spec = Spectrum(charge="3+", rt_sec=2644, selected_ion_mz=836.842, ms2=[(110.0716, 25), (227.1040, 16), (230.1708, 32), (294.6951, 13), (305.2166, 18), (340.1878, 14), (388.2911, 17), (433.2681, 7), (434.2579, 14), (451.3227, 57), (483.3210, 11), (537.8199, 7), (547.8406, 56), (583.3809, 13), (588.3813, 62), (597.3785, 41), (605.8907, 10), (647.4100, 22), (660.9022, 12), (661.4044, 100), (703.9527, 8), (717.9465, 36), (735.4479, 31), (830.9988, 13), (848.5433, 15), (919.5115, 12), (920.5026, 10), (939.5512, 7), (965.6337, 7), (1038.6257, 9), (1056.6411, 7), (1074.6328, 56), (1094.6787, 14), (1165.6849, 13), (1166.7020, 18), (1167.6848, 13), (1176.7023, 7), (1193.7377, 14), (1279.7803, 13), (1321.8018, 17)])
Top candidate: [TMTpro]-EK[TMTpro]VEVQLPELFHK[TMTpro]
Estimated probability: 99%
Molecular formula: C98[13C]21H193N21[15N]6O30
Calculated monoisotopic mass: 2507.4933 Da
Organism: Mus musculus
Observed mass: 2507.504 Da
Order taken from the database: K2-V3, P8-E9
Interpreted peaks:
  110.0716 imm H
  227.1040 PE internal
  294.6951 y2^2
  305.2166 tag ion
  340.1878 LPE internal
  434.2579 b1
  451.3227 y1
  483.3210 b3^2
  537.8199 y6^2
  547.8406 b4^2
  588.3813 y2
  597.3785 b5^2
  661.4044 b6^2
  717.9465 b7^2
  735.4479 y3
  830.9988 b9^2
  848.5433 y4
  965.6337 b3
  1074.6328 y6
  1094.6787 b4
  1176.7023 b5-17
  1193.7377 b5
  1321.8018 b6

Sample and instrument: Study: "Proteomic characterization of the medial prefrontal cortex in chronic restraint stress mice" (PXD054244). This one is from Mus musculus. Sample details: material: medial prefrontal cortex. The sample was digested using trypsin. The experiment used Orbitrap Fusion Lumos as its mass spectrometer.